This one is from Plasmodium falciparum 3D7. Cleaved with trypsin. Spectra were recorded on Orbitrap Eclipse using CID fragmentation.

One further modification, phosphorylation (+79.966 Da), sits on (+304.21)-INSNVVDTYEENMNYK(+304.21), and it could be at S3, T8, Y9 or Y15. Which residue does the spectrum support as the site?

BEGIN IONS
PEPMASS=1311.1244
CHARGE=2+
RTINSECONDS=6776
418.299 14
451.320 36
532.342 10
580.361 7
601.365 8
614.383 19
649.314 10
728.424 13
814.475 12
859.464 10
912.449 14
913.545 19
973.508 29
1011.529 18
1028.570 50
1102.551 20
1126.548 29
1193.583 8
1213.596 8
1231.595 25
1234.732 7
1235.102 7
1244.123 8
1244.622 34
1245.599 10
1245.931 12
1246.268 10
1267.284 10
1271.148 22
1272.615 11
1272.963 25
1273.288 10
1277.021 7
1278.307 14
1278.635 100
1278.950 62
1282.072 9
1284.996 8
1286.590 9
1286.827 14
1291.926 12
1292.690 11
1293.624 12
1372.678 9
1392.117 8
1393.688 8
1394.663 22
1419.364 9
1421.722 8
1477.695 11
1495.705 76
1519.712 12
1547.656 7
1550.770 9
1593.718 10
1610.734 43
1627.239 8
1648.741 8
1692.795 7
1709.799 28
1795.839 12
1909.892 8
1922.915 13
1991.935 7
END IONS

Modification at S3 explains b(7) at 1126.548, y(9) at 1495.705 and y(10) at 1610.734; modification at T8 does not. S3 accounts for b(7) at 1126.548, y(9) at 1495.705 and y(10) at 1610.734, which Y9 cannot do. S3, not Y15, is consistent with b(7) at 1126.548, y(9) at 1495.705 and y(10) at 1610.734. Position of the modification: S3. Written out: (+304.21)-INS(+79.97)NVVDTYEENMNYK(+304.21).

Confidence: 99%
Peak annotations:
418.299: b(1)
451.320: y(1)
532.342: b(2)
601.365: b(3)-H3PO4
614.383: y(2)
728.424: y(3)
814.475: b(5)-H3PO4
859.464: y(4)
912.449: b(5)
913.545: b(6)-H3PO4
973.508: y(5)
1011.529: b(6)
1028.570: b(7)-H3PO4
1102.551: y(6)
1126.548: b(7)
1231.595: y(7)
1292.690: b(9)-H3PO4
1394.663: y(8)
1421.722: b(10)-H3PO4
1477.695: y(9)-H2O
1495.705: y(9)
1519.712: b(10)
1550.770: b(11)-H3PO4
1593.718: y(10)-NH3
1610.734: y(10)
1648.741: b(11)
1709.799: y(11)
1795.839: b(13)-H3PO4
1909.892: b(14)-H3PO4
1922.915: y(13)
1991.935: y(14)-H3PO4